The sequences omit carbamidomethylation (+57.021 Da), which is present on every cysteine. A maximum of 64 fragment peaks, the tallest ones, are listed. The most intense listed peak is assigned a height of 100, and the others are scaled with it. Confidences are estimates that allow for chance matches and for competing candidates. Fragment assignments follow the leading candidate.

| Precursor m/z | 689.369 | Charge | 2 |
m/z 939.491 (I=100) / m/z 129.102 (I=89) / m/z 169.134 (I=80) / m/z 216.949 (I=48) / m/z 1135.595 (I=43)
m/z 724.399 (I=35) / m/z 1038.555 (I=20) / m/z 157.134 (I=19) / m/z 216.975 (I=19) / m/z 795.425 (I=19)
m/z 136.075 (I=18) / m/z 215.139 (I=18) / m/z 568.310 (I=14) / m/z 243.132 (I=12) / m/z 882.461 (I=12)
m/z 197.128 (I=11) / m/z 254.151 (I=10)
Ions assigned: 136.075 (immonium Y); 169.134 (internal PV-CO); 197.128 (internal PV); 215.139 (a2); 243.132 (b2); 254.151 (internal PVG); 568.310 (y11 2+); 724.399 (y6); 795.425 (y7); 882.461 (y8); 939.491 (y9); 1038.555 (y10); 1135.595 (y11)
Candidate: LEPVGSASSIVYR, 99%
Explained intensity: 69% | Bond coverage: 6 of 12 | Source protein: Probable manganese-dependent inorganic pyrophosphatase (ppaC, O68579) | Precursor neutral mass: 1376.723 Da

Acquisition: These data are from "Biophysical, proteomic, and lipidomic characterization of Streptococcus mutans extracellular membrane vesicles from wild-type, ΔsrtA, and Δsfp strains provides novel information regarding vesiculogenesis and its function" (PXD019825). The sample analysed here came from Streptococcus mutans serotype C. The sample: material: cytoplasmic membrane; medium: Terleckyj defined medium; genotype: srtA deletion. The sample was digested using trypsin. Data acquired on Q Exactive HF.